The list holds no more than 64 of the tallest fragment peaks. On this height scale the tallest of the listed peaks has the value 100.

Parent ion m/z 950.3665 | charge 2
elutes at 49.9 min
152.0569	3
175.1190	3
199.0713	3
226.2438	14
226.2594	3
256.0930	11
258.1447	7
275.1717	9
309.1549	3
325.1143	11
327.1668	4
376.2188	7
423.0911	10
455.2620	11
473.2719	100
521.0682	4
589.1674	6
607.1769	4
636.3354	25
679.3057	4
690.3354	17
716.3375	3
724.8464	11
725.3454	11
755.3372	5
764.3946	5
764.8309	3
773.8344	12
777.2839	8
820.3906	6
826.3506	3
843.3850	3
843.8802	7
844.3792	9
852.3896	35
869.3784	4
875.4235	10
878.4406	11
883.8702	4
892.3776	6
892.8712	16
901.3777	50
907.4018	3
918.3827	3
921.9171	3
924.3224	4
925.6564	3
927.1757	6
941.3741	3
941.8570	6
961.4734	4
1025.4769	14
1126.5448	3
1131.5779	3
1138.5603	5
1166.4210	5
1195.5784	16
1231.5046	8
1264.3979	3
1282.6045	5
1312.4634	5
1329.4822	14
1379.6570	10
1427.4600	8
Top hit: S[Phospho]GES[Phospho]PSGLM[Oxidation]NQYPTQK
Assignment confidence: firm
Mods: phosphorylation on S1, phosphorylation on S4 and oxidation on M9
Precursor error: +1.4 ppm
Explained intensity: 68%
Backbone bonds with an ion: 12 of 15
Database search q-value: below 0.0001
Precursor neutral mass: 1898.718 Da
Stretches of unproven order: S1-E3, Q15-K16
Ion assignments: {"473.2719": "y4", "901.3777": "parent-98(2+)", "636.3354": "y5", "690.3354": "y12(2+)", "1195.5784": "y10", "1329.4822": "b12-98", "1025.4769": "y8", "773.8344": "y13(2+)", "878.4406": "y7", "725.3454": "y13-98(2+)+i", "724.8464": "y13-98(2+)", "455.2620": "y4-18", "256.0930": "b3-98", "423.0911": "b4-98", "1379.6570": "y12", "275.1717": "y2", "777.2839": "b8-98", "1427.4600": "b12", "376.2188": "y3", "258.1447": "y2-17", "941.8570": "parent-17(2+)", "764.3946": "y6", "1138.5603": "y9", "1282.6045": "y11", "1166.4210": "b11-98", "607.1769": "b6-98", "521.0682": "b4", "961.4734": "y8-64", "327.1668": "internal PTQ", "924.3224": "b9-98", "1264.3979": "b11", "1131.5779": "y10-64", "309.1549": "internal PTQ-18", "764.8309": "y13-18(2+)"}

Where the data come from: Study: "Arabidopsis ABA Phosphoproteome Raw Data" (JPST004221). Sample origin: Arabidopsis thaliana. Conditions of this sample: strain: Col-0; genotype: wild type; material: root; treatment: abscisic acid (ABA); dose: 50 µM; time: 0 min; extract: phosphopeptide enrichment (HAMMOC). Proteins were digested with trypsin. MS2 spectra: HCD, acquired on Q Exactive.